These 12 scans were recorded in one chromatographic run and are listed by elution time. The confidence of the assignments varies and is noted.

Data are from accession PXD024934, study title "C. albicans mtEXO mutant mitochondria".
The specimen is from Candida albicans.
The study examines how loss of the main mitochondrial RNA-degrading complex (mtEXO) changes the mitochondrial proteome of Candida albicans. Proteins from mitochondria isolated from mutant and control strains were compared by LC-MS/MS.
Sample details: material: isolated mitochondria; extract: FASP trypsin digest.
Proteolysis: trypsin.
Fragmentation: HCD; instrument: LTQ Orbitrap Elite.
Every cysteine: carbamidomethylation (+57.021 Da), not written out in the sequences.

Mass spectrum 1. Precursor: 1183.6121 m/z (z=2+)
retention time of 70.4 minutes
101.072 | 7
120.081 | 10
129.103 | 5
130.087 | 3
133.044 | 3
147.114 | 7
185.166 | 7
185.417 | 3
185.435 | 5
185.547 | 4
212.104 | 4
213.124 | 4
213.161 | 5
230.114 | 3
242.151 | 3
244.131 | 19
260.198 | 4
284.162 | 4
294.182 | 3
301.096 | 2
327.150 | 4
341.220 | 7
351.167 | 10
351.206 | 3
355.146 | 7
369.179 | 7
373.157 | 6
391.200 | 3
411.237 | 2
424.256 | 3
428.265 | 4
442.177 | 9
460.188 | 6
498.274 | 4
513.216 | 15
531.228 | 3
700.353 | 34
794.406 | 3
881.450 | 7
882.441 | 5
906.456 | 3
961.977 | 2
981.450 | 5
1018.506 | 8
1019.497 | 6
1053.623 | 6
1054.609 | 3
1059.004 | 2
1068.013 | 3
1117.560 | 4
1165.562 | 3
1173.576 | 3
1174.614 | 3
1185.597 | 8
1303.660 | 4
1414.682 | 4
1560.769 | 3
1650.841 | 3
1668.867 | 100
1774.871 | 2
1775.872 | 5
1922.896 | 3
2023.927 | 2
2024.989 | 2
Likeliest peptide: VIQTFSQQ(+0.98)QSVVHSYNQEIK at M+2
Probability: 0.45
Alternative assignments: VIQTFSQQQSVVHSYNQEIK at M+3 0.25; VIQTFSQQQ(+0.98)SVVHSYNQEIK at M+2 0.20; other 0.10
Deamidation and a 13C precursor both add about 1 Da.
Peaks accounted for, assuming the first:
  101.072 imm(Q)
  120.081 imm(F)
  129.103 y1-18
  130.087 y1-17
  147.114 y1
  185.166 a2
  213.161 b2
  260.198 y2
  341.220 b3
  424.256 b4-18
  794.406 y6
  881.450 y7
  961.977 y16^2
  1018.506 y8
  1068.013 y18-17^2
  1117.560 y9
  1173.576 parent-18^2
  1303.660 y11
  1414.682 y12-17
  1560.769 y13
  1775.872 y15
  1922.896 y16

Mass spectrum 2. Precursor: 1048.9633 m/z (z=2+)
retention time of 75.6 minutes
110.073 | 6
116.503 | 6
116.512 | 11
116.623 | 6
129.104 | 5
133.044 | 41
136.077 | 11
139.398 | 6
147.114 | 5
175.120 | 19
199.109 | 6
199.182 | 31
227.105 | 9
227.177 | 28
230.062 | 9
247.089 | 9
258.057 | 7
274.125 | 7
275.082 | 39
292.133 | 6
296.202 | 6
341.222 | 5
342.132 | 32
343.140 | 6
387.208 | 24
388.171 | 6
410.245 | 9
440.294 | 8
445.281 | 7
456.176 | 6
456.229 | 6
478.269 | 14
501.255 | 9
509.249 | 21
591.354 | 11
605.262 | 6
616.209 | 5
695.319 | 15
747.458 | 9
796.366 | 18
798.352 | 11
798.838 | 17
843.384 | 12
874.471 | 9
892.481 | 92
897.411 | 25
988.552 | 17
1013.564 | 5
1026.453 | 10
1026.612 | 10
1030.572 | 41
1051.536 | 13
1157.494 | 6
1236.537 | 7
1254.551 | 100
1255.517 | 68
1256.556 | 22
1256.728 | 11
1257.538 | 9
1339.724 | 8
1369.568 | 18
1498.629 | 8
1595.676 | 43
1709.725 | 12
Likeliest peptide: LLCNPEDPMETTGEGYNR at M+1
Probability: 0.99
Peaks accounted for:
  133.044 imm(C(cam))
  136.077 imm(Y)
  175.120 y1
  199.182 a2
  227.177 b2
  342.132 internal PED
  387.208 b3
  456.176 internal NPED
  501.255 b4
  509.249 y4
  695.319 y6
  796.366 y7
  897.411 y8
  1026.453 y9
  1157.494 y10
  1236.537 y11-18
  1254.551 y11
  1369.568 y12
  1498.629 y13
  1595.676 y14
  1709.725 y15

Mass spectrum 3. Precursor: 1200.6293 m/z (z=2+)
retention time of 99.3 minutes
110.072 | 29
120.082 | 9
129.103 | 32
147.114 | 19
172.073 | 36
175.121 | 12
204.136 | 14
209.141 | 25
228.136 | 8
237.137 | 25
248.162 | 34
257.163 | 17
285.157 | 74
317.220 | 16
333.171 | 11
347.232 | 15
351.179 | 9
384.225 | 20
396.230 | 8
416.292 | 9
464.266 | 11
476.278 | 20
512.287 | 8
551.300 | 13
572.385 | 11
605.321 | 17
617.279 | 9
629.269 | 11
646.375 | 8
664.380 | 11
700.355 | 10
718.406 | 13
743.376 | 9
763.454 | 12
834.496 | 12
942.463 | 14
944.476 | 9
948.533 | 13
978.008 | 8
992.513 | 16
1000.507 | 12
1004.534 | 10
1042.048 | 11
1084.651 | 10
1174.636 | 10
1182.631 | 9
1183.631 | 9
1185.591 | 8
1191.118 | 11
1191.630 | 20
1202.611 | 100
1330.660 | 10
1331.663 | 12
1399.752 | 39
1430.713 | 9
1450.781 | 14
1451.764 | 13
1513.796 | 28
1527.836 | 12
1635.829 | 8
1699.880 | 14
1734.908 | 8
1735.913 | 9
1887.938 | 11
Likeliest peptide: GNIVQGMGDKPQGINTAIEEVTK at M+1
Probability: 0.99
Peaks accounted for:
  129.103 y1-18
  147.114 y1
  172.073 b2
  228.136 internal NI
  248.162 y2
  257.163 a3
  285.157 b3
  347.232 y3
  384.225 b4
  396.230 internal PQGI
  476.278 y4
  512.287 b5
  551.300 b6-18
  605.321 y5
  700.355 b7
  718.406 y6
  944.476 y18^2
  1000.507 b10
  1004.534 y9
  1174.636 y11
  1191.118 parent-18^2
  1191.630 parent-17^2
  1399.752 y13
  1527.836 y14
  1699.880 y16
  1887.938 y18

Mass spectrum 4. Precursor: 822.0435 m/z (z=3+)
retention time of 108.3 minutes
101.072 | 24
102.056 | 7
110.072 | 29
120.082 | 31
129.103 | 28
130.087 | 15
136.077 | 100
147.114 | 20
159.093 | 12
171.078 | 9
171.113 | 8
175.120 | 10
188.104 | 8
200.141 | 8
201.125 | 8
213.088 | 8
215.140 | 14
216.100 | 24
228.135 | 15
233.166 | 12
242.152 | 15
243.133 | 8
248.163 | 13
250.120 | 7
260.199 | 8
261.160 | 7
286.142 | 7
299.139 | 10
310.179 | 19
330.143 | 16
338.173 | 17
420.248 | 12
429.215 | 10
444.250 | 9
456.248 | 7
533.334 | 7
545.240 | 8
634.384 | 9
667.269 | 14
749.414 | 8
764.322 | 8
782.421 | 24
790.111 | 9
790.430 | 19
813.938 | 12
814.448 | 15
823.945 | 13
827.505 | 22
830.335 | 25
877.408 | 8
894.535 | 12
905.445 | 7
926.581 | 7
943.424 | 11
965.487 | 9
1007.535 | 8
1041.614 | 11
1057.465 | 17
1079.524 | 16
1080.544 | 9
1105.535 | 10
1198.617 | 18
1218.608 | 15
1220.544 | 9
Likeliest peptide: HDGLEDYINYYNSEESITATK at M+2
Probability: 0.99
Peaks accounted for:
  102.056 imm(E)
  110.072 imm(H)
  129.103 y1-18
  130.087 y1-17
  136.077 imm(Y)
  147.114 y1
  248.163 y2
  286.142 internal DGL
  420.248 y4
  533.334 y5
  667.269 b6
  749.414 y7
  830.335 b7
  943.424 b8
  965.487 y9
  1057.465 b9
  1079.524 y10
  1220.544 b10

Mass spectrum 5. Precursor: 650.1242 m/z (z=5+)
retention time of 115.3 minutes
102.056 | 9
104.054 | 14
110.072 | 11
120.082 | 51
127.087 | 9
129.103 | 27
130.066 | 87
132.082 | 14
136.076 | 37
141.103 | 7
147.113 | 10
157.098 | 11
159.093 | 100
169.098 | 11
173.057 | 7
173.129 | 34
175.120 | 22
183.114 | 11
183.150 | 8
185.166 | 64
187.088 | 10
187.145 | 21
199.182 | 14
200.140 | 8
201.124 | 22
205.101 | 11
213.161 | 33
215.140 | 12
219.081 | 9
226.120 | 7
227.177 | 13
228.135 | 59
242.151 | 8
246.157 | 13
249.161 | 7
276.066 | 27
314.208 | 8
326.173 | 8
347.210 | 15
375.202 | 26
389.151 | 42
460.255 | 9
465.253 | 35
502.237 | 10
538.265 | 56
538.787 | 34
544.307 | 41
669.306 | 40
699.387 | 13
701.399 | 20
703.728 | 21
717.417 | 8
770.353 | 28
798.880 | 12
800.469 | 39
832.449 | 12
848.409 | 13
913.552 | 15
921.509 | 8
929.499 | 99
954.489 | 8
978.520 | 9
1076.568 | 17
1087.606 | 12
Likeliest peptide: LVVSNELFKPEYHHDVPIDGWTMYAER at M+1
Probability: 0.90
Peaks accounted for:
  102.056 imm(E)
  104.054 imm(M)
  110.072 imm(H)
  120.082 imm(F)
  136.076 imm(Y)
  159.093 imm(W)
  175.120 y1
  185.166 a2
  213.161 b2
  326.173 internal PID
  375.202 y3
  538.265 y4
  669.306 y5
  770.353 y6
  954.489 b16^2

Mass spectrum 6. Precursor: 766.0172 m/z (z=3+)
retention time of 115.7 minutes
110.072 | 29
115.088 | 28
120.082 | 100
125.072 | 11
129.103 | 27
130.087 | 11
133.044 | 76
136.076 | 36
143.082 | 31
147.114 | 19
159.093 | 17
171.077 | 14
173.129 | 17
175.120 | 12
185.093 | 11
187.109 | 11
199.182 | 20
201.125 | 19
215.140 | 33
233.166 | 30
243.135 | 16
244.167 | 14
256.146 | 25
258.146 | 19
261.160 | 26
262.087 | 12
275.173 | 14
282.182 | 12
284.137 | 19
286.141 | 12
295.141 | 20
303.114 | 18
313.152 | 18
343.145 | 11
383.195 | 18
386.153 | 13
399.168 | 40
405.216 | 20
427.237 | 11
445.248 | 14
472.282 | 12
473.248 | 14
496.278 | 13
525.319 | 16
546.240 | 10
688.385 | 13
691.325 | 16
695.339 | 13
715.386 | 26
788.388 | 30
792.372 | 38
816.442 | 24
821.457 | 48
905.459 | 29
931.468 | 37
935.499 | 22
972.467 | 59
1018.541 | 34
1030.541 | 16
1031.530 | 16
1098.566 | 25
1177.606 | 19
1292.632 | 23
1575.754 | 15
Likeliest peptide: AACTVGCPWDFVDGAYHLQK at M+1
Probability: 0.99
Peaks accounted for:
  110.072 imm(H)
  115.088 a2
  120.082 imm(F)
  125.072 b2-18
  129.103 y1-18
  130.087 y1-17
  133.044 imm(C(cam))
  136.076 imm(Y)
  143.082 b2
  147.114 y1
  159.093 imm(W)
  258.146 y2-17
  275.173 y2
  303.114 b3
  386.153 b4-18
  399.168 internal PWD
  525.319 y4
  546.240 internal PWDF
  688.385 y5
  788.388 y13^2
  816.442 y7
  931.468 y8
  1030.541 y9
  1177.606 y10
  1292.632 y11
  1575.754 y13

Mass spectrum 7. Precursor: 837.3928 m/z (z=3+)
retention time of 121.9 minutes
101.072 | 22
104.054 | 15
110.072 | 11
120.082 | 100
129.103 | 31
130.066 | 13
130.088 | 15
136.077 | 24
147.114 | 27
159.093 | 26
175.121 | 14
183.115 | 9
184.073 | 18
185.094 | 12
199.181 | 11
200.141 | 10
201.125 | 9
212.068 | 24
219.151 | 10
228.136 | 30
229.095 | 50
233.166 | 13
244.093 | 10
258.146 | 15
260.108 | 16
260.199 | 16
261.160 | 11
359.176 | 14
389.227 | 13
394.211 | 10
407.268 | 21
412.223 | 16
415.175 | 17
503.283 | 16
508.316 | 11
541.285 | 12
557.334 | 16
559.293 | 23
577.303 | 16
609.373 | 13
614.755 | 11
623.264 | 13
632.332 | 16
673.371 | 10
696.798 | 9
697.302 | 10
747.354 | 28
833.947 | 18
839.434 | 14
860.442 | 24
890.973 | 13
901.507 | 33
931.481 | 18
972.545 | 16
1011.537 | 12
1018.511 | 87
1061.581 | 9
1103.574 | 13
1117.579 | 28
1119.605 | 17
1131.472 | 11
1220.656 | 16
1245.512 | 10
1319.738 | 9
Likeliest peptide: NNWTDKDEQNFVSALDENLEK at M+1
Probability: 0.99
Peaks accounted for:
  101.072 imm(Q)
  120.082 imm(F)
  129.103 y1-18
  130.066 y2-17^2
  130.088 y1-17
  147.114 y1
  159.093 imm(W)
  200.141 internal NL-28
  212.068 b2-17
  228.136 internal NL
  229.095 b2
  244.093 internal EN
  258.146 y2-18
  415.175 b3
  503.283 y4
  559.293 y10^2
  614.755 b10-17^2
  623.264 b10^2
  632.332 y5
  696.798 b11^2
  697.302 b11^2+i
  747.354 y6
  860.442 y7
  931.481 y8
  1018.511 y9
  1117.579 y10
  1131.472 b9
  1245.512 b10

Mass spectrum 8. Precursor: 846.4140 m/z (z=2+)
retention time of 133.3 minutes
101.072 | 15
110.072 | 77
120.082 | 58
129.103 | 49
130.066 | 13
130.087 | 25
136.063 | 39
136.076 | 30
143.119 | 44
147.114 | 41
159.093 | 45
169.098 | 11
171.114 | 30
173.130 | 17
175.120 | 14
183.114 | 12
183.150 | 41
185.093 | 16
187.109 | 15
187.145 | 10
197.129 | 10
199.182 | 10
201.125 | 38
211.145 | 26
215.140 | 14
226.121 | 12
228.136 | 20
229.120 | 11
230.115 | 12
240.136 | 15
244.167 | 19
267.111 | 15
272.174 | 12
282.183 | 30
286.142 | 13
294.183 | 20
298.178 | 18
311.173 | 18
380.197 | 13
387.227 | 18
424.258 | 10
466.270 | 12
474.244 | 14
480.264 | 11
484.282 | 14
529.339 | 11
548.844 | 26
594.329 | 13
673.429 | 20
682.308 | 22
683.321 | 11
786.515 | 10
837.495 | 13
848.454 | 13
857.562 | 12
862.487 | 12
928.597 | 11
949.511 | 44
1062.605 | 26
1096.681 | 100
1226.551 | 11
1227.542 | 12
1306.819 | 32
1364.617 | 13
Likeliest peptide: ITIHEIMEDEWFK at M+1
Probability: 0.90
Peaks accounted for:
  110.072 imm(H)
  120.082 imm(F)
  129.103 y1-18
  130.087 y1-17
  147.114 y1
  159.093 imm(W)
  187.145 a2
  197.129 b2-18
  215.140 b2
  294.183 y2
  380.197 internal IHE
  480.264 y3
  594.329 b5
  682.308 y10^2
  1226.551 y9

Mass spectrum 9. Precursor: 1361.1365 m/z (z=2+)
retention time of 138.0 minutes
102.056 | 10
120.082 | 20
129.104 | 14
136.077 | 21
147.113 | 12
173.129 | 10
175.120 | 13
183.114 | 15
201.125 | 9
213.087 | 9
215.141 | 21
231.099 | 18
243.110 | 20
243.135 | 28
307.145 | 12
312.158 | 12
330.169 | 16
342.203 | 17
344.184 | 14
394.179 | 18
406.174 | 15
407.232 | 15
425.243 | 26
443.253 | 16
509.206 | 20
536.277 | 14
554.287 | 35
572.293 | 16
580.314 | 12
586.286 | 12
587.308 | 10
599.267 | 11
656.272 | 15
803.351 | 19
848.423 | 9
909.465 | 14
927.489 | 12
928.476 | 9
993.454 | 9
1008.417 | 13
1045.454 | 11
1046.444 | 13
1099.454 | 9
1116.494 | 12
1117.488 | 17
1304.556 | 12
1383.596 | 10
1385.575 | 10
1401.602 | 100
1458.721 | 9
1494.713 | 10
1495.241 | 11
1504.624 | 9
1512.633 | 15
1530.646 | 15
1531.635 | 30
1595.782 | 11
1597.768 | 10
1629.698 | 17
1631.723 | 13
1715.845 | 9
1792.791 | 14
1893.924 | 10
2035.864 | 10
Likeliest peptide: EIVTEINQYVEPGMANQFFDSCK at M+2
Probability: 0.95
Peaks accounted for:
  102.056 a1
  120.082 imm(F)
  129.104 y1-18
  136.077 imm(Y)
  147.113 y1
  173.129 internal VT-28
  183.114 internal VT-18
  201.125 internal VT
  213.087 internal TE-18
  215.141 a2
  231.099 internal TE
  243.110 internal NQ
  243.135 b2
  307.145 y2
  312.158 internal VTE-18
  330.169 internal VTE
  342.203 b3
  344.184 internal TEI
  394.179 y3
  406.174 internal NQY
  425.243 b4-18
  443.253 b4
  509.206 y4
  554.287 b5-18
  572.293 b5
  599.267 internal PGMANQ
  656.272 y5
  803.351 y6
  909.465 b8-18
  927.489 b8
  1045.454 y8
  1099.454 y9-17
  1116.494 y9
  1304.556 y11
  1383.596 y12-18
  1401.602 y12
  1512.633 y13-18
  1530.646 y13
  1629.698 y14
  1792.791 y15

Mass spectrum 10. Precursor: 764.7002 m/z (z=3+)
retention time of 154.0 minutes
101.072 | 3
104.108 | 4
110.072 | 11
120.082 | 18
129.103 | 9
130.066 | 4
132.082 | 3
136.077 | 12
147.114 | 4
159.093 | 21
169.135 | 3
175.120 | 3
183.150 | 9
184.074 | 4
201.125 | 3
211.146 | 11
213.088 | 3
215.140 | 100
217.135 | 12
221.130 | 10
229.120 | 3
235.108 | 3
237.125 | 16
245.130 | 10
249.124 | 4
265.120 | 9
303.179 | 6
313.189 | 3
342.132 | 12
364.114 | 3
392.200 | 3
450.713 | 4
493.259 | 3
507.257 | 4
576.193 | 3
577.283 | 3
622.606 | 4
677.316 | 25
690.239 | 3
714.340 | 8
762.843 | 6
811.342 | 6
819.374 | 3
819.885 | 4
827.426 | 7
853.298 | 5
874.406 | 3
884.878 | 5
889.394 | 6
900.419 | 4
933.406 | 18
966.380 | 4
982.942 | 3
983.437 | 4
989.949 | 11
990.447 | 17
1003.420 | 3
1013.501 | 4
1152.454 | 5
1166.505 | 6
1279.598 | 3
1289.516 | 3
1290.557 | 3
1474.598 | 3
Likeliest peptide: IPFFGQHWIYNPDPEDVPV with a sodium ion in place of a proton (+21.982 Da); the site is not settled
Probability: 0.90
Peaks accounted for:
  101.072 imm(Q)
  110.072 imm(H)
  120.082 imm(F)
  136.077 imm(Y)
  159.093 imm(W)
  183.150 a2
  211.146 b2
  215.140 y2
  217.135 internal PF-28
  245.130 internal PF
  342.132 internal PED
  364.114 internal D(+21.98)PE
  392.200 internal PFF
  507.257 b8^2
  576.193 internal PD(+21.98)PED
  577.283 internal WIYN
  714.340 internal PFFGQH
  827.426 b7
  889.394 y8
  989.949 b16^2
  990.447 b16^2+i
  1013.501 b8
  1166.505 y10
  1279.598 y11

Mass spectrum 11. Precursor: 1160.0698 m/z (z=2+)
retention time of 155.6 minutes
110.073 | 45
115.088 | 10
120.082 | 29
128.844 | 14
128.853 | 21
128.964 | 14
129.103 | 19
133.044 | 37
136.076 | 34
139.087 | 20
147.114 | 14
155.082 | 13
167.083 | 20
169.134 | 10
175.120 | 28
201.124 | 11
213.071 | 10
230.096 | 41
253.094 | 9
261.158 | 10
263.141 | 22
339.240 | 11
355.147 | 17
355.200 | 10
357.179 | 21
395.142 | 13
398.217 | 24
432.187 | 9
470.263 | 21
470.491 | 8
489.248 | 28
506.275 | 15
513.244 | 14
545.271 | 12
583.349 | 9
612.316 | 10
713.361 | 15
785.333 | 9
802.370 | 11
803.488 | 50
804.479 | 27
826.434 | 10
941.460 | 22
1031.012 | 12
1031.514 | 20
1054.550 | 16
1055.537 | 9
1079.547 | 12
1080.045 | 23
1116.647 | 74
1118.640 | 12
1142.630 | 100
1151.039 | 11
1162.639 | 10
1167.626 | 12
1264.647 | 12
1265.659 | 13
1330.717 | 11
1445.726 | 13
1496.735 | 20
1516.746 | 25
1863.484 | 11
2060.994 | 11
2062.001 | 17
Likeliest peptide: CPPGYNIADYLIDITVDHNK at M+1
Probability: 0.99
Peaks accounted for:
  110.073 imm(H)
  129.103 y1-18
  133.044 a1
  136.076 imm(Y)
  147.114 y1
  230.096 a2
  261.158 y2
  355.147 b3
  398.217 y3
  432.187 internal PGYN
  513.244 y4
  545.271 internal PGYNI
  612.316 y5
  713.361 y6
  785.333 b7-17
  802.370 b7
  826.434 y7
  941.460 y8
  1031.012 y18^2
  1031.514 y18^2+i
  1054.550 y9
  1079.547 y19^2
  1080.045 y19^2+i
  1151.039 parent-17^2
  1167.626 y10
  1330.717 y11
  1445.726 y12
  1516.746 y13
  2060.994 y18
  2062.001 y18+i

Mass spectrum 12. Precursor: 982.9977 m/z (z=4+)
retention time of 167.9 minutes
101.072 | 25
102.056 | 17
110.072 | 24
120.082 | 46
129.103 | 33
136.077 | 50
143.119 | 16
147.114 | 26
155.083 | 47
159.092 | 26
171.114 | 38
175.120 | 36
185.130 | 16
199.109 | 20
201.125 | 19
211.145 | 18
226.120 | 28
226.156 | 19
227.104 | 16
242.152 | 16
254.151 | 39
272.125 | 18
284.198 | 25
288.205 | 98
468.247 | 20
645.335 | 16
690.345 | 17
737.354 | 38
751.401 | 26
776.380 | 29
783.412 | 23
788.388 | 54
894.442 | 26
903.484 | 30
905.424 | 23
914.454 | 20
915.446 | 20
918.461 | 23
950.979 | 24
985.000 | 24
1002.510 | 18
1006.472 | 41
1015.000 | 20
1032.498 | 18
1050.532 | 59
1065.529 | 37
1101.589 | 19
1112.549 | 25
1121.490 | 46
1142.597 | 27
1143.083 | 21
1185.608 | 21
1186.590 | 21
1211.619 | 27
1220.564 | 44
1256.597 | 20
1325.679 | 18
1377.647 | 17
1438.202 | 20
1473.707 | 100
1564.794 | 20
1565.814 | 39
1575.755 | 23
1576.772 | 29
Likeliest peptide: AALNHLMYSLASEEKEIQAIAVAPGVVDTEMQNDIR at M+2
Probability: 0.95
Peaks accounted for:
  101.072 imm(Q)
  102.056 imm(E)
  110.072 imm(H)
  136.077 imm(Y)
  143.119 internal AV-28
  155.083 internal PG
  171.114 internal AV
  175.120 y1
  185.130 internal AL
  201.125 internal SL
  226.120 internal APG
  242.152 internal IQ
  254.151 internal PGV
  284.198 internal IAV
  288.205 y2
  468.247 internal PGVVD
  645.335 y5
  737.354 y13^2
  751.401 b7
  776.380 y6
  894.442 b16^2
  905.424 y7
  914.454 b8
  950.979 b17^2
  1006.472 y8
  1015.000 b18^2
  1050.532 b19^2
  1121.490 y9
  1142.597 b21^2
  1185.608 b11
  1186.590 y32^3
  1220.564 y10
  1473.707 y13